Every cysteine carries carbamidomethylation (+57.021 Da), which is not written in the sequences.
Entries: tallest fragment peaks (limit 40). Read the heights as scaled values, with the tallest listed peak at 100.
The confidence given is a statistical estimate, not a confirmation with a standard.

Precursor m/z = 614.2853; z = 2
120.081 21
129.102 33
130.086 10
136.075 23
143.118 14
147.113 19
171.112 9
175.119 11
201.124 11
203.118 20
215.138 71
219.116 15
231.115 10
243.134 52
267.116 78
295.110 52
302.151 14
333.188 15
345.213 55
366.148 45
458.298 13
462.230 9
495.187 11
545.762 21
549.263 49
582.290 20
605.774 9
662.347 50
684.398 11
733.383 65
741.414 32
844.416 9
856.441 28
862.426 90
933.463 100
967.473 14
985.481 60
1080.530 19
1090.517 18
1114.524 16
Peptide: M[+15.9949]FAEALSETGR
P(correct): 99%
Modifications: oxidation on M1
Theoretical neutral mass: 1226.5601 Da
Precursor error: -3.3 ppm
Backbone bonds with an ion: 9 of 10
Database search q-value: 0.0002
Peak identities: 175.119 [y1], 333.188 [y3], 462.230 [y4], 549.263 [y5], 662.347 [y6], 733.383 [y7], 862.426 [y8], 933.463 [y9], 1080.530 [y10], 295.110 [b2], 366.148 [b3], 495.187 [b4], 844.416 [y8-H2O], 231.115 [b2-CH4SO], 302.151 [b3-CH4SO], 267.116 [a2], 582.290 [prec-CH4SO++], 605.774 [prec-NH3++], 201.124 [internal-LS], 120.081 [immonium F]

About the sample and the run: The digest was prepared with trypsin. Fragmented using HCD.